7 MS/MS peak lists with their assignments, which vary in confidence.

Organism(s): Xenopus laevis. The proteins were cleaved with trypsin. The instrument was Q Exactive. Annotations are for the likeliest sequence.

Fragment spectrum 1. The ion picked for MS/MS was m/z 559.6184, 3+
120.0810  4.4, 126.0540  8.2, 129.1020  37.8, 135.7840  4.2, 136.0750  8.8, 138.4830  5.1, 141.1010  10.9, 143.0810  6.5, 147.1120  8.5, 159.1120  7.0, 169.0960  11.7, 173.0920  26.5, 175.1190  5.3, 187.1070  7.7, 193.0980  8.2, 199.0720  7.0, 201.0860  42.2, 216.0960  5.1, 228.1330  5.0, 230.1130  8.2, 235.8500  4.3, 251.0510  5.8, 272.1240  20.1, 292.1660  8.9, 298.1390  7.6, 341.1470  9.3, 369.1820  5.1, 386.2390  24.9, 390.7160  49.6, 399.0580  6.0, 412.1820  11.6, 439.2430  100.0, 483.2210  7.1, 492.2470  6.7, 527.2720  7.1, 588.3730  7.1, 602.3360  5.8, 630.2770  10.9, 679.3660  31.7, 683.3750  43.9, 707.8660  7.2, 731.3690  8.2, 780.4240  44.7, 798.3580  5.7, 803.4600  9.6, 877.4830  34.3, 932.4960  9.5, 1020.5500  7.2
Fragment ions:
y1 +K 147.1120
y4 +PAA 386.2390
y7 +PAE 683.3750
y8 +P 780.4240
y8++ 390.7160
y9 +P 877.4830
y9++ 439.2430
b2 +AE 201.0860
b3 +A 272.1240
b7 630.2770
b9 +PA 798.3580
y1-H2O 129.1020
a2 173.0920
internal AP-CO 141.1010
internal AA 143.0810
internal AP 169.0960
internal PPP 292.1660
internal PAE 298.1390
internal PPPAE 492.2470
Proposed sequence: AEAAESAPAPPPAEPAAK as its M+2 isotope
Confidence in the match: probable
Elemental formula: C73H115N19O26
Matched intensity: 69%
Observed mass: 1675.833 Da (M+2 peak)
Residues the ladder does not order: A1-E2, A4-A7, P8-A9, P12-E14, P15-A17

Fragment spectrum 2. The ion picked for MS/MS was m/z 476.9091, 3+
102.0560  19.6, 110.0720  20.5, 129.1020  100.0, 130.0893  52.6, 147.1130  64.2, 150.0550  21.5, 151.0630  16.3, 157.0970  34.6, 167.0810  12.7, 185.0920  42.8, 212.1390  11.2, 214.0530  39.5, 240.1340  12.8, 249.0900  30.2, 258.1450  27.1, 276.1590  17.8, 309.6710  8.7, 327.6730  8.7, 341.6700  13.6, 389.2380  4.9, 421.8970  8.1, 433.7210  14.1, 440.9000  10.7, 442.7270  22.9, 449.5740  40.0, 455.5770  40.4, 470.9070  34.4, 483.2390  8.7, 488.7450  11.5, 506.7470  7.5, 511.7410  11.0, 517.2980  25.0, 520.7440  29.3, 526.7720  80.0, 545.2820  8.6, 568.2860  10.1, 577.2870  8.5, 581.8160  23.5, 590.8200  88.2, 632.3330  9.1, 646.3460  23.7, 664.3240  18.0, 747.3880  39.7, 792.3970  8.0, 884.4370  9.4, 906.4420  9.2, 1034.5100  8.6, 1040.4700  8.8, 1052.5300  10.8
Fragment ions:
y1 +K 147.1130
y2 +E 276.1590
y3 +I 389.2380
y5 +GA 517.2980
y6 +E 646.3460
y7 +T 747.3880
y8 +H 884.4370
y8++ 442.7270
y10 +PA 1052.5300
y10++ 526.7720
y11++ +K 590.8200
b2 +TM(ox) 249.0900
b5 +KPA 545.2820
b6++ +H 341.6700
b10++ 520.7440
b11++ +I 577.2870
y1-H2O 129.1020
y2-H2O 258.1450
y8-H2O++ 433.7210
y11-H2O++ 581.8160
b2-CH4SO 185.0920
b6-H2O 664.3240
b10-H2O++ 511.7410
b11-H2O++ 568.2860
parent-CH4SO+++ 455.5770
parent-H2O+++ 470.9070
E immonium 102.0560
H immonium 110.0720
Proposed sequence: TM(ox)KPAHTEGAIEK
Confidence in the match: confident
Elemental formula: C60H101N17O21S
Matched intensity: 71%
Observed mass: 1427.705 Da
Residues the ladder does not order: T1-M2, P4-A5, G9-A10

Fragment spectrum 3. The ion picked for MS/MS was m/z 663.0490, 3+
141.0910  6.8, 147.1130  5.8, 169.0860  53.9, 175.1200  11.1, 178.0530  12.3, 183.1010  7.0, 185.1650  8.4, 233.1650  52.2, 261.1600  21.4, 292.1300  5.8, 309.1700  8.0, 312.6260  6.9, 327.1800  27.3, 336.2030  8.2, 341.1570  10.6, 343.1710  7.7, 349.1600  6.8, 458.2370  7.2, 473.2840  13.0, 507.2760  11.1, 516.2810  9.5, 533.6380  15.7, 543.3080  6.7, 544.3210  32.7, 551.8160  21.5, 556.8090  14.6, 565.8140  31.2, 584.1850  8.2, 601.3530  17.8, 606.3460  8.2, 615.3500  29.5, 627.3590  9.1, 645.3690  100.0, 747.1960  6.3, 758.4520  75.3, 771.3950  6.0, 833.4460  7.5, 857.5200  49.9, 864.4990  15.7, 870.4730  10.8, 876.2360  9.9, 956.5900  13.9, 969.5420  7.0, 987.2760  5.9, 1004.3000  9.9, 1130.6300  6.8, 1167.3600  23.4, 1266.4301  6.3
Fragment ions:
y1 +R 175.1200
y4 +QAV 473.2840
y5 +A 544.3210
y6 +T 645.3690
y7 +I 758.4520
y8 +V 857.5200
y9 +V 956.5900
b2 +FL 261.1600
b7 833.4460
b9++ +PT 516.2810
b10 +V 1130.6300
b10++ 565.8140
b11++ +V 615.3500
y6-H2O 627.3590
b9-H2O++ 507.2760
b10-H2O++ 556.8090
b11-H2O++ 606.3460
a2 233.1650
Proposed sequence: FLGDKK(cam)SPTVVITAQAVR
Confidence in the match: unlikely
Competing matches: FLGDK(cam)KSPTVVITAQAVR [unlikely]; FLGD(cam)KKSPTVVITAQAVR [unlikely]
Observed mass: 1986.125 Da

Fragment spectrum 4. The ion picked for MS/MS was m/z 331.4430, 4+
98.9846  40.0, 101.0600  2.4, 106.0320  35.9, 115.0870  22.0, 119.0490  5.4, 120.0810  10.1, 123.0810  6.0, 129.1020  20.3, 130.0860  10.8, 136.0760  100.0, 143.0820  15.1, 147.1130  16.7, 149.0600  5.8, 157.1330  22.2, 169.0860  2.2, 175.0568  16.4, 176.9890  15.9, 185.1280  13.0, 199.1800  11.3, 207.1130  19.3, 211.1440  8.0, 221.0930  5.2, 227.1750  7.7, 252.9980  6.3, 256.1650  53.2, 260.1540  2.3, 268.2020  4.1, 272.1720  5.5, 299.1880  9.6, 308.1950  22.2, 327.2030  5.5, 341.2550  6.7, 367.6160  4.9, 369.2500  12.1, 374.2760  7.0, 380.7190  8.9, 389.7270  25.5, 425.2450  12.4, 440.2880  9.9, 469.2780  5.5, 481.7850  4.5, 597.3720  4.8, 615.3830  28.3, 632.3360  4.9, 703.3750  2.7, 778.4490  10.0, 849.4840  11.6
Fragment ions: -
Proposed sequence: no peptide assigned
Observed mass: 1321.743 Da

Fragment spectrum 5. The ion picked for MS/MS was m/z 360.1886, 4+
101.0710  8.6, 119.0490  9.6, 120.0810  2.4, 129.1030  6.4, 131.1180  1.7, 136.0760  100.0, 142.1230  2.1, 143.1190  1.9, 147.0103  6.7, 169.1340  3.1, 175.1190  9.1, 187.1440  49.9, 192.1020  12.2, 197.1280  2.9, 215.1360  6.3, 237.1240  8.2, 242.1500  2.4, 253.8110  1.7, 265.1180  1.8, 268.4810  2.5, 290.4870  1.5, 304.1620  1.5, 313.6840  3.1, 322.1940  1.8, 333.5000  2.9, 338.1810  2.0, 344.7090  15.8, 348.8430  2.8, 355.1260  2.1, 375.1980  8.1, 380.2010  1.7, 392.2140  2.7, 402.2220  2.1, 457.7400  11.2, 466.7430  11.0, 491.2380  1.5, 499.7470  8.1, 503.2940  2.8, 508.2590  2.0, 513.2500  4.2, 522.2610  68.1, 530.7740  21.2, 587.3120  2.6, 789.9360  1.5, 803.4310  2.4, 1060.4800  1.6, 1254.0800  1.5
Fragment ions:
y1 +R 175.1190
y2 +E 304.1620
y3 +A 375.1980
y4 +K 503.2940
y5++ +K(cam) 344.7090
y6 +D 803.4310
y6++ 402.2220
y6+++ 268.4810
y7++ +E 466.7430
y8++ +Q 530.7740
y9++ +I 587.3120
b2 +YT 265.1180
y7-H2O++ 457.7400
y8-NH3++ 522.2610
a2 237.1240
internal IQ 242.1500
Q immonium 101.0710
Y immonium 136.0760
Proposed sequence: YTIQEDK(cam)KAER
Confidence in the match: likely
Observed mass: 1436.725 Da

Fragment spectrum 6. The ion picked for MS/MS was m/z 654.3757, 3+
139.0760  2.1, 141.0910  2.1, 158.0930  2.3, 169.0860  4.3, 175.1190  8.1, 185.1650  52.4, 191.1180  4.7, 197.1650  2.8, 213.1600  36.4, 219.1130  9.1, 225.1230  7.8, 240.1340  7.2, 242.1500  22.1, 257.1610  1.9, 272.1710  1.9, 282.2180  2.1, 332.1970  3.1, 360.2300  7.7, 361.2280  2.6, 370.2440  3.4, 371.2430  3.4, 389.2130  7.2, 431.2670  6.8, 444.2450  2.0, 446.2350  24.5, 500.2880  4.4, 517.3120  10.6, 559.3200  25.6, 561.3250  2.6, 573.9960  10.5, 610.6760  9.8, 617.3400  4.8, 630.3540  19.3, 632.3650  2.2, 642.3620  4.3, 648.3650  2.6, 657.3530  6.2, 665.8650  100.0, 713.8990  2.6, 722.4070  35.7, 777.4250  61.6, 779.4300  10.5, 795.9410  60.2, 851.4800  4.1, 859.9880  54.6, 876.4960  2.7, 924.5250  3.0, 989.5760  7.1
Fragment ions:
y1 +R 175.1190
y3 +PV 371.2430
y13++ 665.8650
y14++ +L 722.4070
y15++ +F 795.9410
y16++ +K 859.9880
b2 +IQ 242.1500
b3 +K 370.2440
b4 +F 517.3120
b12++ 617.3400
y1-NH3 158.0930
y2-NH3 257.1610
y13-NH3++ 657.3530
y14-NH3++ 713.8990
y16-NH3++ 851.4800
b2-NH3 225.1230
b4-NH3 500.2880
parent-NH3+++ 648.3650
Proposed sequence: IQKFLPGFSSGASRLPVR as its M+1 isotope
Confidence in the match: probable
Elemental formula: C90H146N26O23
Matched intensity: 50%
Observed mass: 1960.105 Da (M+1 peak)
Residues the ladder does not order: I1-Q2, P6-A12, S13-L15, P16-V17

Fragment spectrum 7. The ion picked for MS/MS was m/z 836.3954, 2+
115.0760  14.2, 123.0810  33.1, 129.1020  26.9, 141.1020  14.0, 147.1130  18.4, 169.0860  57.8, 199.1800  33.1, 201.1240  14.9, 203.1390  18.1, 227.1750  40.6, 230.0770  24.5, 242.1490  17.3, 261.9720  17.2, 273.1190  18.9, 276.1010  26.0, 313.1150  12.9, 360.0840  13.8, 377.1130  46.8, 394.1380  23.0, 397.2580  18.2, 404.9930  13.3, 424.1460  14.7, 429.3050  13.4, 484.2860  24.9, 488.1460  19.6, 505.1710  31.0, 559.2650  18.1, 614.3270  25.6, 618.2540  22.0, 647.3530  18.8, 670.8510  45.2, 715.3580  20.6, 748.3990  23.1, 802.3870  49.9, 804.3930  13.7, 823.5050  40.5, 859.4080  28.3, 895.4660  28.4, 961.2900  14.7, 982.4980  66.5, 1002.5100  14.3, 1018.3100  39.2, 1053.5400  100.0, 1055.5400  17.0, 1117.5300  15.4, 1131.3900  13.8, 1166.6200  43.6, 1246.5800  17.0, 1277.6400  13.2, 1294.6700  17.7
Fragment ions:
y1 +K 147.1130
y3 +HI 397.2580
y4 +S 484.2860
y5 +Y 647.3530
y6 +T 748.3990
y7 +F 895.4660
y8 +S 982.4980
y9 +A 1053.5400
y10 +L 1166.6200
y11 +Q 1294.6700
b2 +DN 230.0770
b3 +M(ox) 377.1130
b4 +Q 505.1710
b5 +L 618.2540
y1-H2O 129.1020
y11-NH3 1277.6400
b3-CH4SO 313.1150
b3-NH3 360.0840
b4-NH3 488.1460
internal QL 242.1490
internal M(ox)Q 276.1010
Proposed sequence: DNM(ox)QLASFTYSHIK as its M+1 isotope
Confidence in the match: confident
Elemental formula: C73H111N19O24S
Matched intensity: 47%
Observed mass: 1670.776 Da (M+1 peak)
Residues the ladder does not order: D1-N2, H12-I13